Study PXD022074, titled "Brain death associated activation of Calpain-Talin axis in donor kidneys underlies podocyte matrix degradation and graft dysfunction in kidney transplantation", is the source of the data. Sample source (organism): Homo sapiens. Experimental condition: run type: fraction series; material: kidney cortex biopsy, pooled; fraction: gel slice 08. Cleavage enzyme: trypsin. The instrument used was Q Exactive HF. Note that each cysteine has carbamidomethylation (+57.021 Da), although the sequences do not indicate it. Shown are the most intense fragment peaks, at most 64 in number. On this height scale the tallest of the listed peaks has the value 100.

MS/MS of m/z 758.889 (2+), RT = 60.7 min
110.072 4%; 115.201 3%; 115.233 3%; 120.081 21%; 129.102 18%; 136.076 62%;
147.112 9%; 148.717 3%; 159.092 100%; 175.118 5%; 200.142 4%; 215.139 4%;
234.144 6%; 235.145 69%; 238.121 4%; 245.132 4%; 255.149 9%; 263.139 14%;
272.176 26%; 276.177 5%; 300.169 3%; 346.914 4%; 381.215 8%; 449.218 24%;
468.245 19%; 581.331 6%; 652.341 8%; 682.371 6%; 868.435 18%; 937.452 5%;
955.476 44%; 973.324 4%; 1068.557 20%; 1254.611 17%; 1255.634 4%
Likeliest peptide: YVWLSGETLSFSK (prob. 99%)
Chemical formula: C72H105N15O21 | Calculated monoisotopic mass: 1515.7609 Da | Intensity explained: 86% | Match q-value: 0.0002 | Order not fixed by the main ion series: Y1-V2, G6-E7
Annotation:
mz,ion
120.081,imm. F
129.102,y1-H2O+
136.076,imm. Y
147.112,y1+
159.092,imm. W
215.139,TL internal
234.144,y2+
235.145,a2+
245.132,b2-H2O+
263.139,b2+
272.176,WL-CO internal
300.169,WL internal
381.215,y3+
449.218,b3+
468.245,y4+
581.331,y5+
682.371,y6+
868.435,y8+
937.452,y9-H2O+
955.476,y9+
1068.557,y10+